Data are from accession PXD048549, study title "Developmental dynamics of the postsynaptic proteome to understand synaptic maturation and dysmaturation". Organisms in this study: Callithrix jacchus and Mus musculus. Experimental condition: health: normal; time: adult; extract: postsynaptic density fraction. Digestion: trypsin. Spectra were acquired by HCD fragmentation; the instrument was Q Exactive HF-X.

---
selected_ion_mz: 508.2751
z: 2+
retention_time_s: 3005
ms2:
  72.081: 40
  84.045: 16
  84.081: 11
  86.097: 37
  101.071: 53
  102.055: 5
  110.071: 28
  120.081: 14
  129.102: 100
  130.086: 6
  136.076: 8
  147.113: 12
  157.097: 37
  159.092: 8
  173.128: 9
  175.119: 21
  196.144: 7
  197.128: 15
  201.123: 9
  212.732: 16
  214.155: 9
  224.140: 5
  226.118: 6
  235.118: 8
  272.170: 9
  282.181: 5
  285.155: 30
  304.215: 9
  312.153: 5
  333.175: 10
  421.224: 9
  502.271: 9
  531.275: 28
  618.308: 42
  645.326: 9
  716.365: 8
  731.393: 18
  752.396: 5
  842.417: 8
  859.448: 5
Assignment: GVQISPTGEK
Probability correct: 0.99
PTMs: none
Chemical formula: C43H74N12O16
Calculated monoisotopic mass: 1014.5346 Da
Precursor mass error: +1.1 ppm
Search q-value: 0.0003
Neutral mass: 1014.536 Da
Cleavage: one end was not made by the enzyme
Residues the ladder does not order: G1-V2, P6-T7, G8-E9
Ions assigned:
72.081 → imm V
84.045 → imm E-H2O
84.081 → imm K-NH3
86.097 → imm L/I
101.071 → imm Q
102.055 → imm E
129.102 → a2
130.086 → y1-NH3
147.113 → y1
157.097 → b2
173.128 → internal IS-CO
201.123 → internal IS
285.155 → b3
333.175 → y3
421.224 → y8-H2O²⁺
531.275 → y5
618.308 → y6
731.393 → y7
842.417 → y8-NH3
859.448 → y8